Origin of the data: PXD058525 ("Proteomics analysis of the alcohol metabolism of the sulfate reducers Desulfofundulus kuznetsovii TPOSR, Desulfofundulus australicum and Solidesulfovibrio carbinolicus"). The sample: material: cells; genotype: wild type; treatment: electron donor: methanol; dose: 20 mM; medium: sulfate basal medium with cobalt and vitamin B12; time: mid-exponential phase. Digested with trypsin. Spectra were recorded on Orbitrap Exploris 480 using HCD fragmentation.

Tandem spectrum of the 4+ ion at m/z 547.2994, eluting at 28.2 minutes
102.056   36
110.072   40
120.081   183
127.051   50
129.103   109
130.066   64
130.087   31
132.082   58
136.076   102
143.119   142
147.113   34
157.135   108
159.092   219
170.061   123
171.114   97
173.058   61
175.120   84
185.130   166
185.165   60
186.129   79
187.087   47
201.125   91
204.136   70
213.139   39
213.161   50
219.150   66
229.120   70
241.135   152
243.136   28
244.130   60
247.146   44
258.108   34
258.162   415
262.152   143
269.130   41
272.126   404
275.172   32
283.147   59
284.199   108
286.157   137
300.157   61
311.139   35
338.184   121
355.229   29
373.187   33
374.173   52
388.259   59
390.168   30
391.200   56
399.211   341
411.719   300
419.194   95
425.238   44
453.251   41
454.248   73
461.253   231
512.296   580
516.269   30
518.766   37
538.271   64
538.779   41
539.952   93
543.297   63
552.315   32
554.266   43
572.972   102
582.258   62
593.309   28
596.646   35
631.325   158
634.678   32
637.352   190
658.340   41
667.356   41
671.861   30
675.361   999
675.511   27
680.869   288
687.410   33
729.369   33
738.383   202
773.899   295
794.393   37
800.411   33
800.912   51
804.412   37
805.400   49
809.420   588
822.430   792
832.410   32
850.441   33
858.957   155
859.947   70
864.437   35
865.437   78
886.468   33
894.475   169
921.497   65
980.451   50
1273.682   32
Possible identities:
1. WVLAVAADSPYKRPEDLAGK	high, 99%
Calculated monoisotopic mass: 2185.1532 Da
Share of listed intensity explained: 34%
Precursor neutral mass: 2185.168 Da
Residues whose order the peaks leave open: W1-V2, P10-D16
Peaks accounted for: imm E 102.056 | y1-H2O 129.103 | y1-NH3 130.087 | imm Y 136.076 | y1 147.113 | imm W 159.092 | y2 204.136 | int(AAD) 258.108 | a2 258.162 | y3 275.172 | int(VLA) 284.199 | b2 286.157 | int(DLA) 300.157 | y4 388.259 | y11^3+ 425.238 | y12^3+ 454.248 | y14^3+ 516.269 | y15^3+ 539.952 | y16^3+ 572.972 | y17^3+ 596.646 | y11^2+ 637.352 | y12-H2O^2+ 671.861 | y12^2+ 680.869 | y13^2+ 738.383 | y14^2+ 773.899 | y15-H2O^2+ 800.411 | y15-NH3^2+ 800.912 | y15^2+ 809.420 | y16-NH3^2+ 850.441 | y16^2+ 858.957 | y17^2+ 894.475 | y11 1273.682